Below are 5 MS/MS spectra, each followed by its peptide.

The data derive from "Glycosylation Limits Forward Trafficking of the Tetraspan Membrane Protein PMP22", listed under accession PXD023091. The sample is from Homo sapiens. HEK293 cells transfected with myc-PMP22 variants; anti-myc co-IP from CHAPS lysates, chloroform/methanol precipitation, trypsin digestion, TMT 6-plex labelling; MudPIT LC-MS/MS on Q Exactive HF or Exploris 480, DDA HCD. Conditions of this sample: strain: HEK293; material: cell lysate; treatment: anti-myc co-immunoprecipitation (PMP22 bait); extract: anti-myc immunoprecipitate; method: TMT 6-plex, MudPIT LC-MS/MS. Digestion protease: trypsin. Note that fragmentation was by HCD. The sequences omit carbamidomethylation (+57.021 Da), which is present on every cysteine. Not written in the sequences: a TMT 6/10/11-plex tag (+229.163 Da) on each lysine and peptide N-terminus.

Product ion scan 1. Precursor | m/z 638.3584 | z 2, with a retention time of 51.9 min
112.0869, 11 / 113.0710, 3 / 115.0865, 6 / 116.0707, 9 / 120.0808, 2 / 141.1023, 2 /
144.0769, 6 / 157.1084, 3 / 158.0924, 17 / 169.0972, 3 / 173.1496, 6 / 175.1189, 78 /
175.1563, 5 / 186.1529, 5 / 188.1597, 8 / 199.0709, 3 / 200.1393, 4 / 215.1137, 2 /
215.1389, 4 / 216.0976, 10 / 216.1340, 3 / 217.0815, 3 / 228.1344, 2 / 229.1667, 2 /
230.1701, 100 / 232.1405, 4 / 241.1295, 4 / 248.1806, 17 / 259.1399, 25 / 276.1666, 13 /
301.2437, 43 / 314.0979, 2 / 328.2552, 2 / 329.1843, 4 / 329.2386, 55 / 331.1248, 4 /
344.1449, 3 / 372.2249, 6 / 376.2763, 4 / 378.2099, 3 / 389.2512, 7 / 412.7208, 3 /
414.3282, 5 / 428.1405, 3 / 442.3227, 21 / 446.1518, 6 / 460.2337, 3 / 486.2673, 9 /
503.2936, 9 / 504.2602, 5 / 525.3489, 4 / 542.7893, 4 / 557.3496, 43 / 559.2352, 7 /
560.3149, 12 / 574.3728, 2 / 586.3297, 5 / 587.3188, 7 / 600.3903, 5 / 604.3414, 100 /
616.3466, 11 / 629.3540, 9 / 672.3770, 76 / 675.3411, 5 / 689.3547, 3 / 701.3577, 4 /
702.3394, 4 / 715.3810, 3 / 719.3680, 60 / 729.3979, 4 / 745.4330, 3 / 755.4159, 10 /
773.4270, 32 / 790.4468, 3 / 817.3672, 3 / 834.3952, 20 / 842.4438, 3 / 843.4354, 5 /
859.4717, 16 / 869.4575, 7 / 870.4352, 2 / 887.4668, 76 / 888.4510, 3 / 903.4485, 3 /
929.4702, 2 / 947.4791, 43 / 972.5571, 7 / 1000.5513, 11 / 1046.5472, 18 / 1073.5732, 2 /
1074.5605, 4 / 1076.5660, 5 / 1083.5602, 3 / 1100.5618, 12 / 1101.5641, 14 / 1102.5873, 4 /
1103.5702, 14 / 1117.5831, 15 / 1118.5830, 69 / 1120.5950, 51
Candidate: VIDDTNITR
Assignment confidence: almost certain, 99%
Mass error: -0.8 ppm
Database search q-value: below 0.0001
Fragment annotation: 175.1189: y1; 276.1666: y2; 389.2512: y3; 503.2936: y4; 604.3414: y5; 719.3680: y6; 834.3952: y7; 947.4791: y8; 329.2386: b1; 442.3227: b2; 557.3496: b3; 672.3770: b4; 773.4270: b5; 887.4668: b6; 1000.5513: b7; 157.1084: y1-H2O; 158.0924: y1-NH3; 259.1399: y2-NH3; 372.2249: y3-NH3; 486.2673: y4-NH3; 586.3297: y5-H2O; 587.3188: y5-NH3; 701.3577: y6-H2O; 702.3394: y6-NH3; 817.3672: y7-NH3; 929.4702: y8-H2O; 755.4159: b5-H2O; 869.4575: b6-H2O; 870.4352: b6-NH3; 301.2437: a1; 414.3282: a2; 745.4330: a5; 859.4717: a6; 972.5571: a7; 629.3540: p-H2O++; 199.0709: internal-DT-H2O; 200.1393: internal-NI-CO; 215.1389: internal-IT; 216.0976: internal-TN; 217.0815: internal-DT; 228.1344: internal-NI; 329.1843: internal-TNI; 331.1248: internal-DTN; 344.1449: internal-IDD; 446.1518: internal-DDTN; 112.0869: imm(R-NH3); 230.1701: whole tag

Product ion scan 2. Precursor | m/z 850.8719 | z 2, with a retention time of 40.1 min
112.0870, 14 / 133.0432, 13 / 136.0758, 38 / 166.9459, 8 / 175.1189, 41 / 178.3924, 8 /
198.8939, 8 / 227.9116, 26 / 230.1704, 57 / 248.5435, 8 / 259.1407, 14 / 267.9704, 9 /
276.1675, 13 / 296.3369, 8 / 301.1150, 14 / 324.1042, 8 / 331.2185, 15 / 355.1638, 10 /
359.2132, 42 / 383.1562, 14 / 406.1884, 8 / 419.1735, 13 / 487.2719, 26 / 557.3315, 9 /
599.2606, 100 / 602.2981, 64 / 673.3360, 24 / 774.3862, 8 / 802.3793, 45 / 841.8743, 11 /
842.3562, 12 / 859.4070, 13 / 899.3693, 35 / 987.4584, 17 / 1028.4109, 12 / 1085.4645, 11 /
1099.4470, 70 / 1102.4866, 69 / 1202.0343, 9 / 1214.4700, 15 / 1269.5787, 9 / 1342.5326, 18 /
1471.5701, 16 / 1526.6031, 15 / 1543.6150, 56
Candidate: EQDAEGQDYCTR
Assignment confidence: almost certain, 99%
Mass error: -1.1 ppm
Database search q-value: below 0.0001
Fragment annotation: 175.1189: y1; 276.1675: y2; 599.2606: y4; 899.3693: y7; 1028.4109: y8; 1099.4470: y9; 1214.4700: y10; 1342.5326: y11; 359.2132: b1; 487.2719: b2; 602.2981: b3; 673.3360: b4; 802.3793: b5; 859.4070: b6; 987.4584: b7; 1102.4866: b8; 259.1407: y2-NH3; 419.1735: y3-NH3; 1085.4645: b8-NH3; 331.2185: a1; 774.3862: a5; 841.8743: p-H2O++; 301.1150: internal-GQD; 324.1042: internal-YC; 112.0870: imm(R-NH3); 133.0432: imm(C(cam)); 136.0758: imm(Y); 230.1704: whole tag

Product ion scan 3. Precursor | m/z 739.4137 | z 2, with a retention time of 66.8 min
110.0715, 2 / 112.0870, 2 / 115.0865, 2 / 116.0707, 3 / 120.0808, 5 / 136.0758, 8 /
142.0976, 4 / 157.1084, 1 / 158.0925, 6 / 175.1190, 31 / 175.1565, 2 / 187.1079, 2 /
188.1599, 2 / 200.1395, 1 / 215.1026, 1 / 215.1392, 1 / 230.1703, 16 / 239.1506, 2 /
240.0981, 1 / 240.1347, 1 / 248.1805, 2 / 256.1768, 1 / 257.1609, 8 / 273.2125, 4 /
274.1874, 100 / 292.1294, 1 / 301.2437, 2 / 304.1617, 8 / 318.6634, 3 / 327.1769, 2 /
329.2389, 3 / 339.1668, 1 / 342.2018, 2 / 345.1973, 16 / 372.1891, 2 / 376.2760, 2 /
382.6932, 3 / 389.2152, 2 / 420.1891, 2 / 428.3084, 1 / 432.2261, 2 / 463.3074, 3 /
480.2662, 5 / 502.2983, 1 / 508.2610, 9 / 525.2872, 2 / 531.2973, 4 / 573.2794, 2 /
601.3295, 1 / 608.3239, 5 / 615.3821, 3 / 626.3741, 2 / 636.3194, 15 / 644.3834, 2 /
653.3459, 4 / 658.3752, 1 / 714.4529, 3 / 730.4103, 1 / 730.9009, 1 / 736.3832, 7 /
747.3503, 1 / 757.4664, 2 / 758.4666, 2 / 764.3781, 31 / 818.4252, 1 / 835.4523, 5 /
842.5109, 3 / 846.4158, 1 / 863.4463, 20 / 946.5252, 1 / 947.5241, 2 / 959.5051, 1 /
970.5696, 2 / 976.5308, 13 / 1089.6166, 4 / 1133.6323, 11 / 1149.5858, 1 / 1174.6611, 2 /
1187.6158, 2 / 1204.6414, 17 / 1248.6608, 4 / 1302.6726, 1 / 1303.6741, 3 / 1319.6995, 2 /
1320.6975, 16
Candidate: DYQQVLLDVR
Assignment confidence: almost certain, 99%
Mass error: -0.7 ppm
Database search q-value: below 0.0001
Fragment annotation: 175.1190: y1; 274.1874: y2; 389.2152: y3; 502.2983: y4; 615.3821: y5; 714.4529: y6; 842.5109: y7; 970.5696: y8; 1133.6323: y9; 345.1973: b1; 508.2610: b2; 636.3194: b3; 764.3781: b4; 863.4463: b5; 976.5308: b6; 1089.6166: b7; 1204.6414: b8; 157.1084: y1-H2O; 158.0925: y1-NH3; 256.1768: y2-H2O; 257.1609: y2-NH3; 372.1891: y3-NH3; 747.3503: b4-NH3; 846.4158: b5-NH3; 959.5051: b6-NH3; 1187.6158: b8-NH3; 480.2662: a2; 608.3239: a3; 736.3832: a4; 835.4523: a5; 730.4103: p-H2O++; 730.9009: p-NH3++; 187.1079: internal-DV-CO; 215.1026: internal-DV; 292.1294: internal-YQ; 342.2018: internal-LLD; 420.1891: internal-YQQ; 112.0870: imm(R-NH3); 136.0758: imm(Y); 230.1703: whole tag

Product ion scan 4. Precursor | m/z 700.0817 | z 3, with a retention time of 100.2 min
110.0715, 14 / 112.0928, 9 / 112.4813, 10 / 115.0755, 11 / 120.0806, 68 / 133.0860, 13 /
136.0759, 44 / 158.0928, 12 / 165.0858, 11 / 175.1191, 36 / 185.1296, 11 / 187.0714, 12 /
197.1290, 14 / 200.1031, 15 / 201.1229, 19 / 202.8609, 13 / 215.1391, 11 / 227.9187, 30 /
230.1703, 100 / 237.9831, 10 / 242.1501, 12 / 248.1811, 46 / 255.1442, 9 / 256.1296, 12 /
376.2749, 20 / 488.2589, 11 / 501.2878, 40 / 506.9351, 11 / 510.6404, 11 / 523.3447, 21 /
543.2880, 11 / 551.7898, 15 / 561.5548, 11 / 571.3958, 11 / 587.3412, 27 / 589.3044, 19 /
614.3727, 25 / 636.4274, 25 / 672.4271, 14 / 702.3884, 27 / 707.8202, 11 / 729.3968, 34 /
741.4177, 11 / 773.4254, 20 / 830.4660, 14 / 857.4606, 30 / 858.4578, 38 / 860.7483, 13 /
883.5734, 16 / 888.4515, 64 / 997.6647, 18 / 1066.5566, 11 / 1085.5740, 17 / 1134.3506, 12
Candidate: EETLADLTLAQLLAVLR
Assignment confidence: almost certain, 99%
Mass error: -0.7 ppm
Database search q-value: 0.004
Fragment annotation: 175.1191: y1; 571.3958: y5; 883.5734: y8; 488.2589: b2; 589.3044: b3; 702.3884: b4; 773.4254: b5; 888.4515: b6; 158.0928: y1-NH3; 230.1703: whole tag

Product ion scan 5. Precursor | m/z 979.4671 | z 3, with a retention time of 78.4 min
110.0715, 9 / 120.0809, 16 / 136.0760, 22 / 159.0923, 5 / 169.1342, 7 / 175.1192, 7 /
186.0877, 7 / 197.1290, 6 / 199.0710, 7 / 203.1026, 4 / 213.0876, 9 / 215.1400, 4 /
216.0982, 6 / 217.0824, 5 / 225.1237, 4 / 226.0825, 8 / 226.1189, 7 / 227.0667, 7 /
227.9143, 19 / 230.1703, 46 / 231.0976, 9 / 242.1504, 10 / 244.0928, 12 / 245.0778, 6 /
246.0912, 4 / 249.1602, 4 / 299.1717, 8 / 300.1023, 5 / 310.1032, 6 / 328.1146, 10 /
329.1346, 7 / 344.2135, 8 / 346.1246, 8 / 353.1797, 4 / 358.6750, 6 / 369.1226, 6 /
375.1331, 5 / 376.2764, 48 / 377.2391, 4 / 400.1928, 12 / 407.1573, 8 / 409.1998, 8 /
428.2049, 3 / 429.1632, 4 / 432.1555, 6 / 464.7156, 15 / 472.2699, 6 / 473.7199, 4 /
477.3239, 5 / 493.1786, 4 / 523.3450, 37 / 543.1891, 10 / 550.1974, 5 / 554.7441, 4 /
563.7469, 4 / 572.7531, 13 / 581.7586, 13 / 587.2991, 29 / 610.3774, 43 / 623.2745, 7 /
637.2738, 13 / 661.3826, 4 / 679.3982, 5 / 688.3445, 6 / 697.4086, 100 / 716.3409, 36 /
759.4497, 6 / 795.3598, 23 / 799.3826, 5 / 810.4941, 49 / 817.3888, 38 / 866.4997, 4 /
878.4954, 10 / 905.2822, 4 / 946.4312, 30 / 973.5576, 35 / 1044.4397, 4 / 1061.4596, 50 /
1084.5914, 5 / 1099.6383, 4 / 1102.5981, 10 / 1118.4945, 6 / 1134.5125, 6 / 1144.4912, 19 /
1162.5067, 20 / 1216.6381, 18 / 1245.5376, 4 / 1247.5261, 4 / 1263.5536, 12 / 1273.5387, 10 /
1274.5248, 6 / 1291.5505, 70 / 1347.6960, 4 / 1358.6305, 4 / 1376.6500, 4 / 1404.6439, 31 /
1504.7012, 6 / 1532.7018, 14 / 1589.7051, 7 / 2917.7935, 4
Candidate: NQDETEDTELQGMNEYLSSFK
Assignment confidence: almost certain, 99%
Mass error: -0.1 ppm
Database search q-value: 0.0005
Fragment annotation: 376.2764: y1; 523.3450: y2; 610.3774: y3; 697.4086: y4; 810.4941: y5; 973.5576: y6; 1102.5981: y7; 1216.6381: y8; 344.2135: b1; 472.2699: b2; 587.2991: b3; 716.3409: b4; 817.3888: b5; 946.4312: b6; 1061.4596: b7; 1162.5067: b8; 1291.5505: b9; 1404.6439: b10; 1532.7018: b11; 1589.7051: b12; 679.3982: y4-H2O; 1084.5914: y7-H2O; 799.3826: b5-H2O; 1044.4397: b7-NH3; 1144.4912: b8-H2O; 1273.5387: b9-H2O; 1274.5248: b9-NH3; 688.3445: a4; 1134.5125: a8; 1263.5536: a9; 1504.7012: a11; 186.0877: internal-QG; 199.0710: internal-DT-H2O; 203.1026: internal-ET-CO; 213.0876: internal-ET-H2O; 216.0982: internal-QD-CO; 217.0824: internal-DT; 227.0667: internal-DE-H2O; 231.0976: internal-ET; 242.1504: internal-LQ; 244.0928: internal-QD; 245.0778: internal-DE; 246.0912: internal-MN; 299.1717: internal-LQG; 328.1146: internal-DET-H2O; 346.1246: internal-DET; 375.1331: internal-MNE; 407.1573: internal-NEY; 432.1555: internal-GMNE; 120.0809: imm(F); 136.0760: imm(Y); 230.1703: whole tag